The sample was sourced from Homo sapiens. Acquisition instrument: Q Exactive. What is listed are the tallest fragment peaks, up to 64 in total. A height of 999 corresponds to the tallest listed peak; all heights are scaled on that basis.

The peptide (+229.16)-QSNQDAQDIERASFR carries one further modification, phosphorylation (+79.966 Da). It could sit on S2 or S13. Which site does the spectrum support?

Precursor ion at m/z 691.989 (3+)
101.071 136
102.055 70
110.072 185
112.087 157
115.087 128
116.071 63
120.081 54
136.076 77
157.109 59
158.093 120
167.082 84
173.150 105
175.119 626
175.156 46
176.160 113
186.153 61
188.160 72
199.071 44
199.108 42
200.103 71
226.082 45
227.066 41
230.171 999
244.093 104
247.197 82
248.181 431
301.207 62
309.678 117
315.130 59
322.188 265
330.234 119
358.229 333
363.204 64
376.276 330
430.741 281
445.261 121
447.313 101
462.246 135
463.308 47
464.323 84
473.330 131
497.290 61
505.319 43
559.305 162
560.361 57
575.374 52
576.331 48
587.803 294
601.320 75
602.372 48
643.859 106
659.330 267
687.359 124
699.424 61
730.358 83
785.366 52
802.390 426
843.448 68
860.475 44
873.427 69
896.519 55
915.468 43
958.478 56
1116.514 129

The ions b3 at 559.305, b5 at 802.390 and b8 at 1116.514 fit S13 and not S2. site: S13 | peptide: (+229.16)-QSNQDAQDIERAS(+79.97)FR.

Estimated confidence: secure, 99%
Interpreted peaks:
mz,ion
101.07,Imm-Q
102.06,Imm-E
112.09,Imm-R-NH3
120.08,Imm-F
157.11,y1-H2O
158.09,y1-NH3
175.12,y1
200.10,AQ internal
230.17,intact tag
244.09,QD internal
309.68,y5-H3PO4 2+
315.13,QDA internal
322.19,y2
330.23,a1
358.23,b1
430.74,y7-H3PO4 2+
445.26,b2
462.25,y4-H3PO4
559.31,b3
587.80,y10-H3PO4 2+
659.33,precursor-H3PO4 3+
687.36,b4
785.37,b5-NH3
802.39,b5
860.48,y7-H3PO4
873.43,b6
1116.51,b8